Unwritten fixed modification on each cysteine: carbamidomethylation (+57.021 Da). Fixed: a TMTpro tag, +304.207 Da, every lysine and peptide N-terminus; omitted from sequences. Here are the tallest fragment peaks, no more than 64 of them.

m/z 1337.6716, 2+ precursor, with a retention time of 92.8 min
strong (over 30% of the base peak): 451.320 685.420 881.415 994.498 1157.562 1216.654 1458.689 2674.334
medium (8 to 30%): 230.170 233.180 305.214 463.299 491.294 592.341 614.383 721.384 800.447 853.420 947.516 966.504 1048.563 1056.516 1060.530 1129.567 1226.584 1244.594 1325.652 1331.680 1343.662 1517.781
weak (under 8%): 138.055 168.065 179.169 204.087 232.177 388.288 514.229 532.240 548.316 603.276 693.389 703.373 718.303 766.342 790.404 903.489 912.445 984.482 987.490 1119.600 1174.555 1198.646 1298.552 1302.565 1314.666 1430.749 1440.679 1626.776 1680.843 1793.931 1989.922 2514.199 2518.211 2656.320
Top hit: WTECLYSVDPATFDAYK 99%
Chemical formula: C111[13C]14H182N22[15N]4O36S | Calculated mass: 2673.3282 Da | Mass error: +0.2 ppm | Bonds covered: 16 of 16 | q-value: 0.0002 | Protein: Oxysterol-binding protein-related protein 1 (Osbpl1a, Q8K4M9) | Residues: 775-791 | Order not shown by the fragments: none
Ions assigned: 1216.65 -> y8, 1458.69 -> b9, 685.42 -> y3, 994.50 -> b5, 1157.56 -> b6, 2674.33 -> p, 451.32 -> y1, 881.42 -> b4, 491.29 -> b1, 1244.59 -> b7, 1331.68 -> y9, 614.38 -> y2, 721.38 -> b3, 1325.65 -> b8-H2O, 800.45 -> y4, 947.52 -> y5, 1048.56 -> y6, 1226.58 -> b7-H2O, 1517.78 -> y11, 592.34 -> b2, 305.21 -> whole tag, 463.30 -> a1, 966.50 -> a5, 1129.57 -> a6, 853.42 -> a4, 1343.66 -> b8, 1680.84 -> y12, 1198.65 -> y8-H2O, 1430.75 -> y10, 1119.60 -> y7, 693.39 -> a3, 1440.68 -> b9-H2O, 532.24 -> internal-PATFD, 1626.78 -> b11, 1989.92 -> b14, 703.37 -> b3-H2O, 603.28 -> internal-PATFDA, 1793.93 -> y13

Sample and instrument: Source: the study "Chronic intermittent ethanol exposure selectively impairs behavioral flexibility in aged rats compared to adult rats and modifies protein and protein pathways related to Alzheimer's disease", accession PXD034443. Sampled organism(s): Rattus norvegicus. Recorded for this sample: material: hippocampus; time: aged (70 weeks old at start); tmt mix: ethanol gavage and water gavage rats; fraction: 4. The proteins were cleaved with trypsin. Instrument for these spectra: Q Exactive HF.